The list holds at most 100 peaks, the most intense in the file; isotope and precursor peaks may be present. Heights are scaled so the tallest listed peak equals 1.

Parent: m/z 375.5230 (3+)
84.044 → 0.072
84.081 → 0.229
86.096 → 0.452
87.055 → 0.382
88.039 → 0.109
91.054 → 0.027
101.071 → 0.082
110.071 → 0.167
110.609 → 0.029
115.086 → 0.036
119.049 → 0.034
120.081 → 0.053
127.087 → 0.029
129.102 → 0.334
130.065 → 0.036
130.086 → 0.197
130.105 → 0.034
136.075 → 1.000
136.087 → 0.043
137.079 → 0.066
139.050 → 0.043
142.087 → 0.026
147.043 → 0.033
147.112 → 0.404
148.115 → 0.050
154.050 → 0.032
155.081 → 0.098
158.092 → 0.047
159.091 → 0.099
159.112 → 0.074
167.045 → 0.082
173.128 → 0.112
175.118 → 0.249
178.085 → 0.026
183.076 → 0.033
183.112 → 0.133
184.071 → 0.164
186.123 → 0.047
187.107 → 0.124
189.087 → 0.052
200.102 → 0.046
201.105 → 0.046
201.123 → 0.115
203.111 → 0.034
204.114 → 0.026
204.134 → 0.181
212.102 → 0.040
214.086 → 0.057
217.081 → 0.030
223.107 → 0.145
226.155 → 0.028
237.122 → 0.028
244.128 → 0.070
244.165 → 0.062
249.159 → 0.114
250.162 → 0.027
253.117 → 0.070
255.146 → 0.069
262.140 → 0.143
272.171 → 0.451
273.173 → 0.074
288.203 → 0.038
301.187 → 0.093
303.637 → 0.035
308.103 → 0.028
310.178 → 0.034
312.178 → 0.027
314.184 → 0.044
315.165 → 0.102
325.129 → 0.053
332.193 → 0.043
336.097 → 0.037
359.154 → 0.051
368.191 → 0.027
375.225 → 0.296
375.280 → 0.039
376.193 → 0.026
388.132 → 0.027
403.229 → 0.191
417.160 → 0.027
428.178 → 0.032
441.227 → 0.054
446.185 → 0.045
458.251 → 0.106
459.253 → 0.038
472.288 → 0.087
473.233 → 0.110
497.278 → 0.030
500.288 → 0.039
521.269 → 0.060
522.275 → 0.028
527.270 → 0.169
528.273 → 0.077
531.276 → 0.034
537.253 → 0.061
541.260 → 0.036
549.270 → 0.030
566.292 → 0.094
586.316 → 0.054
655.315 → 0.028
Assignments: 147.112 -> y1, 204.134 -> y2, 332.193 -> y3, 403.229 -> y4, 566.292 -> y5, 441.227 -> y8++, 244.128 -> b2, 359.154 -> b3, 446.185 -> b4, 129.102 -> y1-H2O, 130.086 -> y1-NH3, 186.123 -> y2-H2O, 187.107 -> y2-NH3, 314.184 -> y3-H2O, 315.165 -> y3-NH3, 549.270 -> y5-NH3, 428.178 -> b4-H2O, 541.260 -> b5-H2O, 84.044 -> Imm-Q-NH3, 84.081 -> Imm-K-NH3, 86.096 -> Imm-L/I, 88.039 -> Imm-D, 101.071 -> Imm-Q, 136.075 -> Imm-Y, 130.105 -> y1-H2O isotope, 137.079 -> Imm-Y isotope, 148.115 -> y1 isotope
Suggested sequence: GK(cm)DSLYAQGK
Probability correct: 75%
Next best: something else (25%)
Measured neutral mass: 1123.547 Da

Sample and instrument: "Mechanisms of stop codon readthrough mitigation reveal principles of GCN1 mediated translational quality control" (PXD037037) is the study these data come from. Species in the dataset: Caenorhabditis elegans and Homo sapiens. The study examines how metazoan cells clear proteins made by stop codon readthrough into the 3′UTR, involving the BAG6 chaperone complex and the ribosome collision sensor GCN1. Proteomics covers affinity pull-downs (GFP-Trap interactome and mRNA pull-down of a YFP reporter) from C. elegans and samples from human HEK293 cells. The protease here was trypsin. Tandem mass spectra were obtained on Q Exactive HF by means of HCD fragmentation.